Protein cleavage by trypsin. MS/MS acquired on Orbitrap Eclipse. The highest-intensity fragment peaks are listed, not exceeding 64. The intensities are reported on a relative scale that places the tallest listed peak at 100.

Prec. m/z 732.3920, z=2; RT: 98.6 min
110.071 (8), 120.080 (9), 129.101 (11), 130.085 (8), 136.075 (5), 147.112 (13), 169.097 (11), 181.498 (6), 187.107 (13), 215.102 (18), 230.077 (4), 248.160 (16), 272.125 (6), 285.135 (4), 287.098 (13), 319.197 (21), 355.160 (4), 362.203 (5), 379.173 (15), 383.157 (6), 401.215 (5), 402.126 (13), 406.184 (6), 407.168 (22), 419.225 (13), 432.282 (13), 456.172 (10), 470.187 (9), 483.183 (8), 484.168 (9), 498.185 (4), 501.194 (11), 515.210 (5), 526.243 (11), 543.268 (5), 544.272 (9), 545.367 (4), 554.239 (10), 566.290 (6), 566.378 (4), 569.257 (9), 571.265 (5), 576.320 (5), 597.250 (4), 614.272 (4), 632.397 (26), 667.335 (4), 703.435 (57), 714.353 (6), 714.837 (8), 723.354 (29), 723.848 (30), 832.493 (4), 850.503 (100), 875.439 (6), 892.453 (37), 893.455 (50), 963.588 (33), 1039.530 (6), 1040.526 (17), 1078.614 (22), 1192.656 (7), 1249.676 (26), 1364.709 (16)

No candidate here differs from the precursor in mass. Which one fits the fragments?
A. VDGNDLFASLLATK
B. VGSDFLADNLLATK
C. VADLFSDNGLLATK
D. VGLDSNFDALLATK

Selected: A, VDGNDLFASLLATK. b and y ions matched in the spectrum: 17 for A, 6 for B, 6 for C and 6 for D.

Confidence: 0.99
Assigned peaks:
  120.08 imm. F
  129.10 y1-H2O
  130.09 y1-NH3
  147.11 y1
  187.11 a2
  215.10 b2
  230.08 internal-ND
  248.16 y2
  272.13 b3
  287.10 internal-DGN
  319.20 y3
  402.13 internal-DGND
  419.23 internal-LFAS
  432.28 y4
  483.18 b5-H2O
  484.17 b5-NH3
  501.19 b5
  545.37 y5
  597.25 b6-NH3
  614.27 b6
  632.40 y6
  703.44 y7
  832.49 y8-H2O
  850.50 y8
  963.59 y9
  1078.61 y10
  1192.66 y11
  1249.68 y12
  1364.71 y13